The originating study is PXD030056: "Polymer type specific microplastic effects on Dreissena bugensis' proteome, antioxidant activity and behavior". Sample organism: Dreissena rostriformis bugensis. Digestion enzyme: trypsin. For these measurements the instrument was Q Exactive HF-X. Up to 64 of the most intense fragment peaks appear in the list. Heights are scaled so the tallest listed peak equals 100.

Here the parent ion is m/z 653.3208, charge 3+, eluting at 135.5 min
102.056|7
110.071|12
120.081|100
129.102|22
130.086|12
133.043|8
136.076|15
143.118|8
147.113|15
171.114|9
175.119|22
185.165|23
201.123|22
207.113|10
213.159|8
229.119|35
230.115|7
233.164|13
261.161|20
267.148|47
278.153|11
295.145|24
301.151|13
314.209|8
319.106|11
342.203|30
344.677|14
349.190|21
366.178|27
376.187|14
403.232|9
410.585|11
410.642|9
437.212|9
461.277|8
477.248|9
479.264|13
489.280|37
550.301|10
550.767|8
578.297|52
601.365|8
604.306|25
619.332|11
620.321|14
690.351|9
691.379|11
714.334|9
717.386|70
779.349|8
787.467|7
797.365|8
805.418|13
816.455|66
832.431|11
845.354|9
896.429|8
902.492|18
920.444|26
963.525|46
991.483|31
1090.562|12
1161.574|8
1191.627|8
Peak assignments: {"immonium F": 120.081, "y1-H2O": 129.102, "y1-NH3": 130.086, "immonium C(cam)": 133.043, "y1": 147.113, "a2": 267.148, "y2": 278.153, "b2": 295.145, "int TQA": 301.151, "int AC[Carbamidomethyl]S": 319.106, "y3": 349.190, "b3": 366.178, "int FALA": 403.232, "y4": 477.248, "b4": 479.264, "b5": 550.301, "y5": 578.297, "y6": 691.379, "b7-H2O": 779.349, "b7": 797.365, "y7": 805.418, "y8": 920.444, "y9": 991.483, "y10": 1090.562, "y11": 1161.574}
Possible identities:
* FFALAC[Carbamidomethyl]SAVADNITQAMK | 0.99
Modifications: carbamidomethylation on C6
Monoisotopic mass: 1956.9438 Da
Mass error: -1.6 ppm
Matched intensity: 44%
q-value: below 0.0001
Source protein: Ropporin-1-like protein (DPMN_000666, A0A9D4MIF9)